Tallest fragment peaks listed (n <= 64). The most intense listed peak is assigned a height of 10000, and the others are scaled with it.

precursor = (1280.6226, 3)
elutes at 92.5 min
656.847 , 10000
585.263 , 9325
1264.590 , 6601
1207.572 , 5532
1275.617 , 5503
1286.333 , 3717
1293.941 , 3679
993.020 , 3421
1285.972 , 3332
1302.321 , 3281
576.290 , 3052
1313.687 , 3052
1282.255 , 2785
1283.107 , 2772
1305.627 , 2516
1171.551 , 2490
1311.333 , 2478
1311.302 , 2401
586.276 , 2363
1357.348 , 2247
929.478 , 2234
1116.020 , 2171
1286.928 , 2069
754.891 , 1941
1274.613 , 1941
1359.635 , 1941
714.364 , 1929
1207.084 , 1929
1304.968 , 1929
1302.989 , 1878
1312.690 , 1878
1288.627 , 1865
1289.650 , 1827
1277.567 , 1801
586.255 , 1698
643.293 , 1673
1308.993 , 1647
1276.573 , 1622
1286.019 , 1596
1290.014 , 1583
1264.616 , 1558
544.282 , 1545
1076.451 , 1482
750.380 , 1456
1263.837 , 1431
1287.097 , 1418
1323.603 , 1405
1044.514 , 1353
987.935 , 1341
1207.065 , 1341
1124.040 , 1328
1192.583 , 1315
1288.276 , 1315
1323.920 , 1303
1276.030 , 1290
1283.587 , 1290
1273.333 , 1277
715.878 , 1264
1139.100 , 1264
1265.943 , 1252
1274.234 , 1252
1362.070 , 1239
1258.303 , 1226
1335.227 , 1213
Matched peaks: 576.290: y4; 1312.690: y11; 656.847: y11++; 714.364: y12++ +D; 585.263: b5; 1276.573: b12; 1171.551: b21++; 1207.065: b22++ +A; 1264.590: b23++ +D; 1044.514: y8-NH3; 1274.613: prec-H2O+++; 1277.567: b12 13C
ID: NNDQLGYTDAAINLHTDQPFIADPPGMQLLQC(+57.02)IR
Match probability: 0.60
Next best: none in contention

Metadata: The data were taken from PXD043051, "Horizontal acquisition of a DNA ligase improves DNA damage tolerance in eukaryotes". The sample is from Adineta vaga. Proteins were digested with trypsin. Instrument used: timsTOF Pro.